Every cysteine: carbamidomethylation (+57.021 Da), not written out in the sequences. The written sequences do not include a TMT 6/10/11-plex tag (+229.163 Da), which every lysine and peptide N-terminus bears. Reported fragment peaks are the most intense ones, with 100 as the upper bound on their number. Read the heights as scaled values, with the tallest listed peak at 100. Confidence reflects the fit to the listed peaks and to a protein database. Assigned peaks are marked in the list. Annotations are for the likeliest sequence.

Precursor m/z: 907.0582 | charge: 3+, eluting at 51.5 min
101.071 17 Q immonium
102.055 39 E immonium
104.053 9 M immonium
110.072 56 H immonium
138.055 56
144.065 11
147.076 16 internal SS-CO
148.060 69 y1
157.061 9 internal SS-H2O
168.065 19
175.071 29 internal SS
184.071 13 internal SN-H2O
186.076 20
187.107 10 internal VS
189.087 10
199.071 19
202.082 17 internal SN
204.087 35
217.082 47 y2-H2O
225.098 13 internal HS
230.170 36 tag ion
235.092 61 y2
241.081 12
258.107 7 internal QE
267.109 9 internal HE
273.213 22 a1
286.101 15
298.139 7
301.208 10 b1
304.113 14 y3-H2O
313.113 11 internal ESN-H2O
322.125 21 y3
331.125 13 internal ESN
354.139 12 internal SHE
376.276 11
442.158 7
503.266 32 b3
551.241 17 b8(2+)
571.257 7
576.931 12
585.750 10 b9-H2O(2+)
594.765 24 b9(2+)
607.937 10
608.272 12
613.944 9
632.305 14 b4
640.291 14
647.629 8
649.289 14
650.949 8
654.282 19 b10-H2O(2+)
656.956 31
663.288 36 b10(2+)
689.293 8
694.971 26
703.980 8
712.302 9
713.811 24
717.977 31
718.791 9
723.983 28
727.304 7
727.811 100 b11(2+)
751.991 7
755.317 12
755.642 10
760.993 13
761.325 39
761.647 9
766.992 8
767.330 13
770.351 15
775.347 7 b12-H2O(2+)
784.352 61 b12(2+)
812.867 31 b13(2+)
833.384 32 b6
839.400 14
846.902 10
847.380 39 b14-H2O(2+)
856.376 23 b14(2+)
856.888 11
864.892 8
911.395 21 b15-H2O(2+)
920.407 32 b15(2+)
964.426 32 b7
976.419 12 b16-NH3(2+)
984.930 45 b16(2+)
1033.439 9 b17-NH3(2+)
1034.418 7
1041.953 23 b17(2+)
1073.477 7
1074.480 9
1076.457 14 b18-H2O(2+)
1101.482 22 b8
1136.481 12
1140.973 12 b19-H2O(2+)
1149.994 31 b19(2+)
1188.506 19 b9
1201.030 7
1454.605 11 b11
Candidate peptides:
* ASDESNMHSHEIGSQENSEVSSE: almost certain, 99%
Elemental formula: C104[13C]4H168N31[15N]O48S
Calculated mass: 2718.1514 Da
Precursor error: +0.5 ppm
Neutral mass: 2718.153 Da
Residues the ladder does not order: S2-D3, S5-N6, S18-E19

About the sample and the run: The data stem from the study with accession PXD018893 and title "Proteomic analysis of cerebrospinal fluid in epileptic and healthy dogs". Source species: Canis lupus familiaris. Cerebrospinal fluid proteomes of healthy dogs, dogs with idiopathic epilepsy with or without antiepileptic medication, and dogs with seizures due to structural brain abnormalities were compared. Individual samples were TMT-labelled and multiplexed with a pooled internal standard. Conditions of this sample: material: cerebrospinal fluid. Enzymatic digestion was performed using trypsin. Acquired on Q Exactive Plus.